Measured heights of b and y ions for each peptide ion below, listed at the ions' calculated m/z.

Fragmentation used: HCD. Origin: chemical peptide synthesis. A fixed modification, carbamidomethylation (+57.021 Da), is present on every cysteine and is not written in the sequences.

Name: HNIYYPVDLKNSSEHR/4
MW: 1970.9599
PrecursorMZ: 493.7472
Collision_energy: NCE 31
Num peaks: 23
175.119 11 y1
252.109 22 b2
264.630 2 y4^2+
312.178 8 y2
324.174 2 y8^3+
346.164 2 b5^2+
365.193 46 b3
427.890 32 y11^3+
429.215 15 y7^2+
441.220 6 y3
485.757 23 y8^2+
528.257 100 b4
543.270 54 y9^2+
592.805 30 y10^2+
615.284 20 y5
641.331 85 y11^2+
691.320 52 b5
722.865 6 y12^2+
729.327 48 y6
857.422 17 y7
970.506 9 y8
1085.533 9 y9
1184.602 1 y10

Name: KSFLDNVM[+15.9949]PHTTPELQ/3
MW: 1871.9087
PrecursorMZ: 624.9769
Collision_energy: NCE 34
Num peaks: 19
147.076 100 y1
216.134 5 b2
260.160 20 y2
363.203 2 b3
476.287 4 b4
486.256 2 y4
591.314 7 b5
593.290 7 b10^2+
643.814 11 b11^2+
694.337 18 b12^2+
705.357 4 b6
742.864 1 b13^2+
804.425 5 b7
807.385 28 b14^2+
863.927 4 b15^2+
951.460 7 b8
1185.572 2 b10
1286.620 1 b11
1387.667 2 b12

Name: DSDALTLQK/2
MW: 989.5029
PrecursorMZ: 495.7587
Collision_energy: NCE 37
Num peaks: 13
147.113 40 y1
203.066 76 b2
275.171 67 y2
318.093 76 b3
388.255 56 y3
389.130 24 b4
489.303 100 y4
502.214 2 b5
602.387 59 y5
603.262 2 b6
673.424 45 y6
788.451 39 y7
875.483 2 y8

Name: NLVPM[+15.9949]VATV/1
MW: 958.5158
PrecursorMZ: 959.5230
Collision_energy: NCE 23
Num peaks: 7
327.203 2 b3
571.291 1 b5
633.328 100 y6
670.359 6 b6
732.396 4 y7
741.396 7 b7
842.444 5 b8

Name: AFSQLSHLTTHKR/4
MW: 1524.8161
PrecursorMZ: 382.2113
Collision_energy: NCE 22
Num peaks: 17
175.119 4 y1
219.113 12 b2
298.175 1 y7^3+
303.214 2 y2
321.688 2 y5^2+
364.881 2 y9^3+
407.567 4 y10^3+
436.577 100 y11^3+
446.759 10 y7^2+
485.600 26 y12^3+
490.275 28 y8^2+
541.320 4 y4
546.817 73 y9^2+
610.847 11 y10^2+
642.368 7 y5
654.363 15 y11^2+
755.452 3 y6

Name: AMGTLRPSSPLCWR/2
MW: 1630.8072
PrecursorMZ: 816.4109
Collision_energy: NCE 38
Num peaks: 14
175.119 45 y1
203.085 13 b2
260.106 8 b3
361.154 9 b4
361.198 14 y2
630.339 22 b6
731.366 10 y5
818.398 7 y6
901.456 12 b9
905.430 6 y7
1002.483 100 y8
1111.593 15 b11
1271.624 10 b12
1429.737 8 y12